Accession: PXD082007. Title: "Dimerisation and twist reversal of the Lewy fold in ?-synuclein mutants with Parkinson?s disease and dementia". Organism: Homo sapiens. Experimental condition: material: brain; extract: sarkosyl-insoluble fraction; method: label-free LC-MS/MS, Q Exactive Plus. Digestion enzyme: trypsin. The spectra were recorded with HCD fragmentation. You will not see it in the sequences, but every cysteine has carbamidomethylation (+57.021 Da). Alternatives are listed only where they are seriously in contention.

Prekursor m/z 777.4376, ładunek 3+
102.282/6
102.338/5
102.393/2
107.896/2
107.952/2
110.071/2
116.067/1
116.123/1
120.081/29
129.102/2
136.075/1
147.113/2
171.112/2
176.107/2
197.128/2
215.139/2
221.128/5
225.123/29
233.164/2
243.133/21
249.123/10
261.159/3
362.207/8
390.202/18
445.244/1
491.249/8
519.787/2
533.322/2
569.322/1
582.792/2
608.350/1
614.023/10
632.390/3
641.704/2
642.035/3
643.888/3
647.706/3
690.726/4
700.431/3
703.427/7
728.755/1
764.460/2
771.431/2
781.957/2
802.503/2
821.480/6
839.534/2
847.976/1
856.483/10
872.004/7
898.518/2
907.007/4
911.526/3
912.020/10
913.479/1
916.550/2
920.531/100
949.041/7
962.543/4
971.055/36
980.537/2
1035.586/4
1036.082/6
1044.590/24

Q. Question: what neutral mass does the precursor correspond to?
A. Evaluating 3 × (m/z − 1.00728) gives 2329.291 Da.

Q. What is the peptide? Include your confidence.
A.
#1 [Acetyl]-SIFTPTNQIRLTNVAVVRMK - 0.99

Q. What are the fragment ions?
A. 920.531 y16++, 971.055 y17++, 120.081 F immonium, 225.123 b2-H2O+, 1044.590 y18++, 243.133 b2+, 390.202 b3+, 912.020 y16-NH3++, 249.123 internal FT, 362.207 a3+, 491.249 b4+, 872.004 y15++, 703.427 y6+, 1036.082 y18-NH3++, 821.480 y14++, 221.128 internal FT-CO, 1035.586 y18-H2O++, 962.543 y17-NH3++, 261.159 internal IF, 647.706 y17+++, 632.390 y5+, 700.431 y12++, 911.526 y16-H2O++, 643.888 y11++, 233.164 internal IF-CO, 771.431 precursor-H2O+++, 129.102 y1-H2O+, 764.460 y13++, 533.322 y4+, 171.112 internal VA, 147.113 y1+, 802.503 y7+, 215.139 a2+